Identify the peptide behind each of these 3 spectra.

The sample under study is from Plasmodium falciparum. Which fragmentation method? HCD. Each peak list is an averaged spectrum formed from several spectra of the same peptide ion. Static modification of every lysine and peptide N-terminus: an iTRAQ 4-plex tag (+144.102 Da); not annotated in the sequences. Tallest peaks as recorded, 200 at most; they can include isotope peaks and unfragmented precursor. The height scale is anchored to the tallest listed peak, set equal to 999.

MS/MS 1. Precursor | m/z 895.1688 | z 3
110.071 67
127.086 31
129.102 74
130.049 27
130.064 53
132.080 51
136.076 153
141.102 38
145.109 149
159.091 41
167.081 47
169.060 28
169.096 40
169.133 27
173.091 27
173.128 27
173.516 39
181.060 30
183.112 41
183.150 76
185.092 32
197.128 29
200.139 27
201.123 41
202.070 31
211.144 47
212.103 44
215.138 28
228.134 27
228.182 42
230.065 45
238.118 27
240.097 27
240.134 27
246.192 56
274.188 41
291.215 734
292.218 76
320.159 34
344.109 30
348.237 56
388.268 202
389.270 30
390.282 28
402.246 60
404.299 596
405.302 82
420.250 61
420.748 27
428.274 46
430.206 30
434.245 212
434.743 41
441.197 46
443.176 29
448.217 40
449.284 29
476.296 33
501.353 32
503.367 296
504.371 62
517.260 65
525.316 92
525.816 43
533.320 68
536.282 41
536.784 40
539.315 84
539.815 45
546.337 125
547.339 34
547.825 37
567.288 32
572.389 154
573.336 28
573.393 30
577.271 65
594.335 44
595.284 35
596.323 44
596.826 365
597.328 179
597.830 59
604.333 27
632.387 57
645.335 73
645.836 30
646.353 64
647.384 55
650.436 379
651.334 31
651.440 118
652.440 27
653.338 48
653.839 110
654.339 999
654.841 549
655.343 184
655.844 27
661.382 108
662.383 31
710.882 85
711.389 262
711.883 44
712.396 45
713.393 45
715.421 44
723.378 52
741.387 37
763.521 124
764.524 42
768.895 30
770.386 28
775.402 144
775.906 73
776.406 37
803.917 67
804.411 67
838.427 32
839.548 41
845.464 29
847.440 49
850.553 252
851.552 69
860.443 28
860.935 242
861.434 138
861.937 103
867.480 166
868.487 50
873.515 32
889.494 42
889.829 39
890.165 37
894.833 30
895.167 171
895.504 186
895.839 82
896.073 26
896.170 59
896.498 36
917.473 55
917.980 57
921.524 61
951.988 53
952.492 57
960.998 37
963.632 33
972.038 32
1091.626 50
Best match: ESSFKPLDDIEGNLSLFVIK
Chance of being right: 0.99
Share of listed intensity explained: 67%
Fragment ions:
145.11: whole tag
173.13: internal-LS-CO
183.11: internal-LS-H2O
183.15: internal-PL-CO
200.14: internal-NL-CO
201.12: internal-LS
211.14: internal-PL
228.13: internal-NL
274.19: y1-NH3
291.22: y1
292.22: y1 iso1
404.30: y2
405.30: y2 iso1
430.21: b3-H2O
434.25: b5++
434.74: b5++ iso1
441.20: internal-PLDD
448.22: b3
503.37: y3
504.37: y3 iso1
539.32: b7++
539.82: b7++ iso1
567.29: a4
577.27: b4-H2O
594.34: internal-SSFK
595.28: b4
596.83: b8++
597.33: b8++ iso1
597.83: b8++ iso2
645.34: b9-H2O++
645.84: b9-H2O++ iso1
650.44: y4
651.44: y4 iso1
652.44: y4 iso2
654.34: b9++
654.84: b9++ iso1
655.34: b9++ iso2
655.84: b9++ iso3
710.88: b10++
763.52: y5
764.52: y5 iso1
775.40: b11++
775.91: b11++ iso1
776.41: b11++ iso2
803.92: b12++
804.41: b12++ iso1
850.55: y6
851.55: y6 iso1
860.94: b13++
861.43: b13++ iso1
861.94: b13++ iso2
867.48: b5
868.49: b5 iso1
889.49: p-NH3+++
889.83: p-NH3+++ iso1
890.17: p-NH3+++ iso2
895.17: p+++
895.50: p+++ iso1
895.84: p+++ iso2
896.17: p+++ iso3
917.47: b14++
917.98: b14++ iso1
951.99: b15-H2O++
952.49: b15-H2O++ iso1
961.00: b15++
963.63: y7

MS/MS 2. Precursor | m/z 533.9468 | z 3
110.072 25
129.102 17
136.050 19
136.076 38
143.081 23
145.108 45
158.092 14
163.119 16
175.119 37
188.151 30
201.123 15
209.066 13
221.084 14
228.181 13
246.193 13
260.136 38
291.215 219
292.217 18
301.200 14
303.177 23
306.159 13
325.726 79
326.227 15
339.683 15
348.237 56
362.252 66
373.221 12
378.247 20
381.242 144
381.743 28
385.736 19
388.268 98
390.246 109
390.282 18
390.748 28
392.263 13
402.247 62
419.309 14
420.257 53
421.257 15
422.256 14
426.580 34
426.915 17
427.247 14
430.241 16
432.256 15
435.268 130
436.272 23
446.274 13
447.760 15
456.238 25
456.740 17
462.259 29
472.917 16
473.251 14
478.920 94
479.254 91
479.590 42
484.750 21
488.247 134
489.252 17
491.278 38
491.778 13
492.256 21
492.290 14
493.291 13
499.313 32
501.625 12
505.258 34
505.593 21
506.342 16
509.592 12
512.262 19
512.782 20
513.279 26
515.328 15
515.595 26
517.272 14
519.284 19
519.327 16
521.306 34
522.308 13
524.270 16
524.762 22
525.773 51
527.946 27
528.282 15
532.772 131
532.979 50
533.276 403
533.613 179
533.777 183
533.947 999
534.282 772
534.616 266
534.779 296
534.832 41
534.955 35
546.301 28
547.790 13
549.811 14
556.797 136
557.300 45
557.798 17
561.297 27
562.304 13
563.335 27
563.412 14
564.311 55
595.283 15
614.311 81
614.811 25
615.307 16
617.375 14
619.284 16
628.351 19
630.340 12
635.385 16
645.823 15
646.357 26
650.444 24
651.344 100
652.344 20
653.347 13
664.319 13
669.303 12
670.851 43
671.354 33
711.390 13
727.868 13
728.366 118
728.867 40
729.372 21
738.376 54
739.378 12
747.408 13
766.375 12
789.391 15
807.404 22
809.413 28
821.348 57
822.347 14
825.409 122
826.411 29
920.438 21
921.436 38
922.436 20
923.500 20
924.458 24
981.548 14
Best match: DIDMSDESKK
Chance of being right: 0.99
Share of listed intensity explained: 46%
Fragment ions:
145.11: whole tag
260.14: b1
291.22: y1
292.22: y1 iso1
325.73: y3++
326.23: y3++ iso1
373.22: b2
381.24: y4-H2O++
381.74: y4-H2O++ iso1
390.25: y4++
390.75: y4++ iso1
447.76: y5++
488.25: b3
489.25: b3 iso1
491.28: y6++
491.78: y6++ iso1
527.95: p-H2O+++
528.28: p-H2O+++ iso1
533.95: p+++
534.28: p+++ iso1
534.62: p+++ iso2
534.96: p+++ iso3
547.79: y7-H2O++
556.80: y7++
557.30: y7++ iso1
557.80: y7++ iso2
563.41: y2
614.31: y8++
614.81: y8++ iso1
615.31: y8++ iso2
619.28: b4
650.44: y3
670.85: y9++
671.35: y9++ iso1
821.35: b6
822.35: b6 iso1
981.55: y6

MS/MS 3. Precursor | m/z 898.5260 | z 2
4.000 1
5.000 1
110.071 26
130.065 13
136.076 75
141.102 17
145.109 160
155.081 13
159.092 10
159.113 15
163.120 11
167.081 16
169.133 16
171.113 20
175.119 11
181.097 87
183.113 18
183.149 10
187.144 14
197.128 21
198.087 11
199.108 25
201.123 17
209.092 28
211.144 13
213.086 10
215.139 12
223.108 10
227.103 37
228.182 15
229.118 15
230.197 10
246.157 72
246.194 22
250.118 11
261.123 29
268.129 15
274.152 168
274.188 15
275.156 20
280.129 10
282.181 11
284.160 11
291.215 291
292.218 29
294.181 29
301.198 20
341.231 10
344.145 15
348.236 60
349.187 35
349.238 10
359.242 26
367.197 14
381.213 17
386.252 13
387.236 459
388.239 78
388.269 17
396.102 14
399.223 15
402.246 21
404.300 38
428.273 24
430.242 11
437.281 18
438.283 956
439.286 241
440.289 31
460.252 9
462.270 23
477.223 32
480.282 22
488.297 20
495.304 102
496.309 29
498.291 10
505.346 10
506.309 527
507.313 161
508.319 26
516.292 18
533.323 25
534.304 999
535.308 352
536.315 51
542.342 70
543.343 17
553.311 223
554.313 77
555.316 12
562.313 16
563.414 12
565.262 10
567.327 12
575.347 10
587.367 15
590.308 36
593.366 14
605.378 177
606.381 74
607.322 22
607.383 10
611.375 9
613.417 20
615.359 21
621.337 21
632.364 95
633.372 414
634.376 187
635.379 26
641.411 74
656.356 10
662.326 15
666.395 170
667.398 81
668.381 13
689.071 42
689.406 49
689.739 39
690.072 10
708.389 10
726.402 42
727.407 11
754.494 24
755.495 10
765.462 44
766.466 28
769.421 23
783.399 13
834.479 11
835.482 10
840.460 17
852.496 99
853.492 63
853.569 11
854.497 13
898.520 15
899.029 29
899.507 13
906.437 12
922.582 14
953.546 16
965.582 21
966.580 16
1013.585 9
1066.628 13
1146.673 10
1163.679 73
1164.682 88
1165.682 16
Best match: ELFVPTISVLDFK
Chance of being right: 0.99
Share of listed intensity explained: 78% | Protein: Anamorsin homolog (MAL8P1.31, C0H4X5)
Fragment ions:
145.11: whole tag
169.13: internal-VP-CO
171.11: internal-PT-CO
181.10: internal-PT-H2O
183.11: internal-IS-H2O
187.14: internal-TI-CO
197.13: internal-VP
199.11: internal-PT
201.12: internal-IS
215.14: internal-TI
229.12: internal-LD
246.16: a1
274.15: b1
274.19: y1-NH3
275.16: b1 iso1
291.22: y1
292.22: y1 iso1
359.24: a2
387.24: b2
388.24: b2 iso1
399.22: internal-PTIS
438.28: y2
439.29: y2 iso1
440.29: y2 iso2
498.29: internal-PTISV
506.31: a3
507.31: a3 iso1
508.32: a3 iso2
516.29: b3-H2O
534.30: b3
535.31: y3-H2O
536.32: y3-H2O iso1
553.31: y3
554.31: y3 iso1
555.32: y3 iso2
605.38: a4
606.38: a4 iso1
607.38: a4 iso2
611.38: internal-PTISVL
615.36: b4-H2O
633.37: b4
634.38: b4 iso1
635.38: b4 iso2
666.40: y4
667.40: y4 iso1
765.46: y5
766.47: y5 iso1
834.48: y6-H2O
835.48: y6-H2O iso1
852.50: y6
853.49: y6 iso1
854.50: y6 iso2
898.52: p++
899.03: p++ iso1
965.58: y7
966.58: y7 iso1
1013.59: b8-H2O
1066.63: y8
1163.68: y9
1164.68: y9 iso1
1165.68: y9 iso2